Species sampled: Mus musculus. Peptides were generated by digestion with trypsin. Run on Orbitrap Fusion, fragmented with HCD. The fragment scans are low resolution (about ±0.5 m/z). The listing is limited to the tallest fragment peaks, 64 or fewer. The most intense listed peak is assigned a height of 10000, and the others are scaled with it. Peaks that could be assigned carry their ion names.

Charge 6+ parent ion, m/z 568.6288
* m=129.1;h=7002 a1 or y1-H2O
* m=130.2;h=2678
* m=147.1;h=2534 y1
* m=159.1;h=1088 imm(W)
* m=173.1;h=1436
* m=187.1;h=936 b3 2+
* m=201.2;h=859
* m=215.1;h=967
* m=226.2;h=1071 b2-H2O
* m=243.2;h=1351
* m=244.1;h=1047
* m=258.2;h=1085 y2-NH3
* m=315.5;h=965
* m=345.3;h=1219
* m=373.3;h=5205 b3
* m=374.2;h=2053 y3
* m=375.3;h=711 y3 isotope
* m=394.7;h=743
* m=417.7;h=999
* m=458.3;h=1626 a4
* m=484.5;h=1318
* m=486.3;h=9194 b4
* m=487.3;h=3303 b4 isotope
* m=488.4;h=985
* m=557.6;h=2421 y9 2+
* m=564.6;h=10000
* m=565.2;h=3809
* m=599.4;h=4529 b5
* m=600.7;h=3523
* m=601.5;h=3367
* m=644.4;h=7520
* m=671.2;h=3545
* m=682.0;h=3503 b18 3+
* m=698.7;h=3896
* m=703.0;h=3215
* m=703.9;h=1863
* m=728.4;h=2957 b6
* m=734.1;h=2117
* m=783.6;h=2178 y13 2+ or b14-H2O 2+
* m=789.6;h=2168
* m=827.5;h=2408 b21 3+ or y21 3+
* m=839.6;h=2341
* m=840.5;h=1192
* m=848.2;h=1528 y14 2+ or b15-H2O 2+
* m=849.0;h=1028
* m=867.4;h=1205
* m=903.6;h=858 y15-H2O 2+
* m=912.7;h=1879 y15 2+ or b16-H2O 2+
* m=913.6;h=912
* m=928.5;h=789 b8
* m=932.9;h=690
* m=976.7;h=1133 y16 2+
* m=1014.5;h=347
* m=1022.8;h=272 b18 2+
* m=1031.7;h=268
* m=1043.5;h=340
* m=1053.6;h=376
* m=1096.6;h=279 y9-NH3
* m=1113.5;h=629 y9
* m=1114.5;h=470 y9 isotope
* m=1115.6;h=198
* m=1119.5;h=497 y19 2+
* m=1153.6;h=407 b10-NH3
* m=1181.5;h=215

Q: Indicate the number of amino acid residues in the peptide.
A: 29 residues in total.

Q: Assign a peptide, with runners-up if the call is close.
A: RSELLESLNKDAVKEEDSLHWQRPGDVQK (0.98)

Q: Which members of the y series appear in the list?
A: y1, y3, y9, y16 and y19.

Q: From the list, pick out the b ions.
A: b3, b4, b5, b6, b8 and b18.

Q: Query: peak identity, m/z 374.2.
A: The ion y3 accounts for m/z 374.2: the last 3 residues (VQK), charge 1+.

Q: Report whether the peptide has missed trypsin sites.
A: It contains 3, located after R1, K10 and K14.